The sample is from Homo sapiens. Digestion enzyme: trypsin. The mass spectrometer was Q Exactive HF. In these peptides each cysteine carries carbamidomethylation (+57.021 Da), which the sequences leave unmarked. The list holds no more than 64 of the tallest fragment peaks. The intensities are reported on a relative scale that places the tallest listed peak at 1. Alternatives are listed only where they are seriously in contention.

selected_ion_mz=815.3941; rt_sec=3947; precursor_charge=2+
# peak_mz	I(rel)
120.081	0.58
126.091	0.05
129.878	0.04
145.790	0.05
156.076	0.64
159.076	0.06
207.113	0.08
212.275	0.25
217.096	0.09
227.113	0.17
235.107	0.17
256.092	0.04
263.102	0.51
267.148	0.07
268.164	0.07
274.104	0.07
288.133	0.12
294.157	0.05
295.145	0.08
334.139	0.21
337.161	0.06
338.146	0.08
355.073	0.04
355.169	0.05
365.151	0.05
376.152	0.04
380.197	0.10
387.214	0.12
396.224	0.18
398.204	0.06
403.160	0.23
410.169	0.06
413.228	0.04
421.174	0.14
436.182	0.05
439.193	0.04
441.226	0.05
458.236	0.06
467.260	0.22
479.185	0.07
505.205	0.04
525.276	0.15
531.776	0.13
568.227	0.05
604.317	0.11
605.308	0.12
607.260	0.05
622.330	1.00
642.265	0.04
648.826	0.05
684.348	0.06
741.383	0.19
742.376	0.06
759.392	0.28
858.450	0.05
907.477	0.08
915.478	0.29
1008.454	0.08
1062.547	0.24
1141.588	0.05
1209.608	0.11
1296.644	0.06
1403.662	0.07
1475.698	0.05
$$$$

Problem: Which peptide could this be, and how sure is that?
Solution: FDASFFGVHPK[Acetyl]QAH - near certain, 99%

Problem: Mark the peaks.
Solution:
120.081,imm F
126.091,imm K(ac)-NH3
156.076,y1
159.076,int. AS
227.113,y2
235.107,a2
256.092,int. DAS-H2O
263.102,b2
267.148,int. FF-CO
268.164,int. PK[Acetyl]
274.104,int. DAS
294.157,int. GVH
295.145,int. FF
334.139,b3
337.161,y3-H2O
338.146,y3-NH3
355.169,y3
396.224,int. PK[Acetyl]Q
403.160,b4-H2O
421.174,b4
439.193,int. SFFG
441.226,int. FGVH
458.236,y8++
467.260,int. PK[Acetyl]QA
525.276,y4
531.776,y9++
605.308,y10++
622.330,y5
648.826,y11++
684.348,y12++
759.392,y6
858.450,y7
915.478,y8
1008.454,b9
1062.547,y9
1209.608,y10
1296.644,y11
1403.662,b12

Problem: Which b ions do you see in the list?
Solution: b2, b3, b4, b9 and b12.

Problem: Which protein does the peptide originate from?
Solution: Fatty acid synthase (FASN, P49327), residues 60 to 73.